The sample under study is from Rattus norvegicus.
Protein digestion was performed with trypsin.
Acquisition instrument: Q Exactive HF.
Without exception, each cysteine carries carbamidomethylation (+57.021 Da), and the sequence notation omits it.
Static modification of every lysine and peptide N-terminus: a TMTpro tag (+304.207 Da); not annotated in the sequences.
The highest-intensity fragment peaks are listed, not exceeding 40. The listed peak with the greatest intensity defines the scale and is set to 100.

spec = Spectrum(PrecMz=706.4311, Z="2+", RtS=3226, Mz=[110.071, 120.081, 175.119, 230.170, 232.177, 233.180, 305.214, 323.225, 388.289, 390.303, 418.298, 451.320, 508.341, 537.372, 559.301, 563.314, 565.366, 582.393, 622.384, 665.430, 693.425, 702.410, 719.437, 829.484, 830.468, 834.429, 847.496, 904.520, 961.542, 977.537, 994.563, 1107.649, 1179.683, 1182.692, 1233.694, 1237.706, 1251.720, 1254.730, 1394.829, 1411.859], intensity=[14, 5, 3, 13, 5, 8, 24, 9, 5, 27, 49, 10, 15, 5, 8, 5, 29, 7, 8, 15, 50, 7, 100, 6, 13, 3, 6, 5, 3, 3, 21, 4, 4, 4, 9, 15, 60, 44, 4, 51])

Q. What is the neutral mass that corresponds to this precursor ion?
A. 1410.848 Da, i.e. (m/z − 1.00728) × 2.

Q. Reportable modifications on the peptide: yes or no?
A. None.

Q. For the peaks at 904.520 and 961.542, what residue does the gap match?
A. With a residue mass of 57.021, glycine (G) matches the gap of 57.022.

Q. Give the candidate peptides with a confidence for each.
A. IFQPNGK
Confidence: 99%
Also possible: none

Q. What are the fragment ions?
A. y1 451.320, y2 508.341, y3 622.384, y4 719.437, y5 847.496, y6 994.563, b1 418.298, b2 565.366, b3 693.425, b5 904.520, b6 961.542, y4-NH3 702.410, y5-NH3 830.468, y6-NH3 977.537, a1 390.303, a2 537.372, a3 665.430, precursor 1411.859, imm F 120.081, whole tag 305.214

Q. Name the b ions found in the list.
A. b1, b2, b3, b5 and b6.

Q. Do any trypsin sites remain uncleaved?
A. None were missed.